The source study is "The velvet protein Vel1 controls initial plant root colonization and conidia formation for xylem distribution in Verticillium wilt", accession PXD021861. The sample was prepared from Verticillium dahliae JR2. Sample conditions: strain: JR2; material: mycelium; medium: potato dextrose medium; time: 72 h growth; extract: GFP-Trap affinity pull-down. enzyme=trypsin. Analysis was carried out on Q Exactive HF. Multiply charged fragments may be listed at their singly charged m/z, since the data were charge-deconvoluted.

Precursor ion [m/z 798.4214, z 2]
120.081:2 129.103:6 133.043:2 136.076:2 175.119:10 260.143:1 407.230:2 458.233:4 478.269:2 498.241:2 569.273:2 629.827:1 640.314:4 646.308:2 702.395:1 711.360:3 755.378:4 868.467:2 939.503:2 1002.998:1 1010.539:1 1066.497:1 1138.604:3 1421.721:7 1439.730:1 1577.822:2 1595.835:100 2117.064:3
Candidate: (pyro)-QLLC(cam)AAAIGTRPADR
Estimated confidence: firm
PTMs: cyclisation to pyroglutamate on the N-terminus and carbamidomethylation on C4; Monoisotopic mass: 1594.8250 Da; Explained intensity: 84%; Bonds covered: 7 of 14; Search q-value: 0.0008; Protein: Inosine-5'-monophosphate dehydrogenase (BJF96_g4353, A0A444S9X2); Protein positions: 255-269; Protein's organism: Verticillium dahliae; Neutral mass: 1594.828 Da
Fragment assignments: 133.043 [immonium C(cam)], 175.119 [y1], 458.233 [y4], 498.241 [b4], 569.273 [b5], 629.827 [y12(2+)], 640.314 [b6], 711.360 [b7], 755.378 [y7-17], 868.467 [y8-17], 939.503 [y9-17], 1010.539 [y10-17], 1138.604 [b11], 1421.721 [b14], 1595.835 [precursor]